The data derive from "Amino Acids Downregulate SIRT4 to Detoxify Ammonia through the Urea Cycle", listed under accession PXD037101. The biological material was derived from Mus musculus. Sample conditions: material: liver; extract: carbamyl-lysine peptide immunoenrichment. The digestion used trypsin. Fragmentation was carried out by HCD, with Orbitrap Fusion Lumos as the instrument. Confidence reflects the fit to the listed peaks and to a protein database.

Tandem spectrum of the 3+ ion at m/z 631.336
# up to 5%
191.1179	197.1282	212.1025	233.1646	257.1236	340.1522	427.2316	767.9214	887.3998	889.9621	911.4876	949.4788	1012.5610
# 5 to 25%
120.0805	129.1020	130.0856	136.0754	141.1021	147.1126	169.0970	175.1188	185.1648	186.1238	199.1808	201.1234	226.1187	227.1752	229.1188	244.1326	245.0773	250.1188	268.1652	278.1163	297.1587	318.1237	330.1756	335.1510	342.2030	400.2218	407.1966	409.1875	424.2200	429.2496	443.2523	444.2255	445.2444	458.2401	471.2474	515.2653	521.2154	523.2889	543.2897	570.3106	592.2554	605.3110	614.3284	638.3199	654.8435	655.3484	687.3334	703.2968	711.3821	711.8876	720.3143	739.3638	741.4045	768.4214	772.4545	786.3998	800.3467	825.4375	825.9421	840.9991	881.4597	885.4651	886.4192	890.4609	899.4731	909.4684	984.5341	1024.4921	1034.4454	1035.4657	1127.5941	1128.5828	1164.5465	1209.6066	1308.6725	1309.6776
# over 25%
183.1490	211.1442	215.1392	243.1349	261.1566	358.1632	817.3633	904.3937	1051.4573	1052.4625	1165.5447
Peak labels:
* 147.1126 = y1
* 261.1566 = y2
* 424.2200 = y3
* 523.2889 = y4
* 638.3199 = y5
* 739.3638 = y6
* 909.4684 = y8
* 1024.4921 = y9
* 1209.6066 = y10
* 605.3110 = y10^2
* 1308.6725 = y11
* 654.8435 = y11^2
* 711.3821 = y12^2
* 767.9214 = y13^2
* 825.4375 = y14^2
* 889.9621 = y15^2
* 243.1349 = b2
* 358.1632 = b3
* 471.2474 = b4
* 129.1020 = y1-H2O
* 130.0856 = y1-NH3
* 244.1326 = y2-NH3
* 407.1966 = y3-NH3
* 881.4597 = y15-NH3^2
* 340.1522 = b3-H2O
* 215.1392 = a2
* 443.2523 = a4
* 342.2030 = internal DLI
* 400.2218 = internal VK[Carbamidomethyl]D
* 136.0754 = Imm-Y
* 655.3484 = y11^2+i
* 711.8876 = y12^2+i
* 825.9421 = y14^2+i
* 890.4609 = y15^2+i
* 1309.6776 = y11+i
Leading candidate: LEDLIVK[Carbamidomethyl]DGLTDVYNK
Match probability: 90%
Mods: carbamidomethylation on K7
Intensity explained: 34%
Bonds covered: 14 of 15
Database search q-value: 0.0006
Source protein: Acetyl-CoA acetyltransferase, mitochondrial (Acat1, Q8QZT1)
Location: 172-187
Precursor neutral mass: 1890.986 Da
Order taken from the database: G9-L10